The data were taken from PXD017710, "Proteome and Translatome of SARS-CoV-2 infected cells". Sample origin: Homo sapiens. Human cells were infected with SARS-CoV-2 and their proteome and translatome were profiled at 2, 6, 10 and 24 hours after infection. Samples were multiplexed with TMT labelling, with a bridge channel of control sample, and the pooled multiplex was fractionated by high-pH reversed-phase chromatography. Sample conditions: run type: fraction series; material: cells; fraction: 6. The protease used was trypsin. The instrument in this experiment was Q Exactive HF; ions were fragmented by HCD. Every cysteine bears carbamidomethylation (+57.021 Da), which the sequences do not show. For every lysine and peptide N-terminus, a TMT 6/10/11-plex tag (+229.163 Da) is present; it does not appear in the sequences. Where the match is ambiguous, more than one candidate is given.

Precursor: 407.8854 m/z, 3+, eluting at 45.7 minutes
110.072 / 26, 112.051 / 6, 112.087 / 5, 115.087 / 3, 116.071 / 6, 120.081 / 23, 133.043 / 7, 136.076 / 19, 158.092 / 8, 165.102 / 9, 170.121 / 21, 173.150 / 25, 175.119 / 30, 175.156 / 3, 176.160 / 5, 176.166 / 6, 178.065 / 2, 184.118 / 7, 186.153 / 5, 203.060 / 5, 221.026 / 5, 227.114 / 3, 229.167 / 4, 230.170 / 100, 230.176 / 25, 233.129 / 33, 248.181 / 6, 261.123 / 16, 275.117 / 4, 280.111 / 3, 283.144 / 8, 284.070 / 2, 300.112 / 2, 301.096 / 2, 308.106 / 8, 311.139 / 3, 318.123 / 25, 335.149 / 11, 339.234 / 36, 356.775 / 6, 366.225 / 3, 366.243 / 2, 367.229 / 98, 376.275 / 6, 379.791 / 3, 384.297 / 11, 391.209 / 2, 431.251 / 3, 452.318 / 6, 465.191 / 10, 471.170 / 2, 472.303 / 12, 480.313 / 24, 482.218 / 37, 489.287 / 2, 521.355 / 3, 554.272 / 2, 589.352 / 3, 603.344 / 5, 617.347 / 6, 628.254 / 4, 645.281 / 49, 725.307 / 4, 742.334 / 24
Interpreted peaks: intact tag = 230.17, b1 = 367.23, y4 = 645.28, y3 = 482.22, a1 = 339.23, int(PY-CO) = 233.13, y1 = 175.12, imm H = 110.07, y2-NH3 = 318.12, b2 = 480.31, y5 = 742.33, imm F = 120.08, imm Y = 136.08, int(PY) = 261.12, y2 = 335.15, y3-NH3 = 465.19, y1-NH3 = 158.09, int(FC) = 308.11, int(YF-CO) = 283.14, b1++ = 184.12, imm C(cam) = 133.04, a2 = 452.32, imm R-NH3 = 112.09, y5-NH3 = 725.31, y4-NH3 = 628.25, int(FC-CO) = 280.11, int(YF) = 311.14, int(YFC) = 471.17
Proposed sequence: HLPYFCR (0.99)
Modifications: only the fixed ones
Chemical formula: C54[13C]4H85N14[15N]O12S
Mass error: +1.3 ppm
Protein: Riboflavin kinase (RFK, Q969G6)
Protein's organism: Homo sapiens
Neutral mass: 1220.634 Da
Residues the ladder does not order: none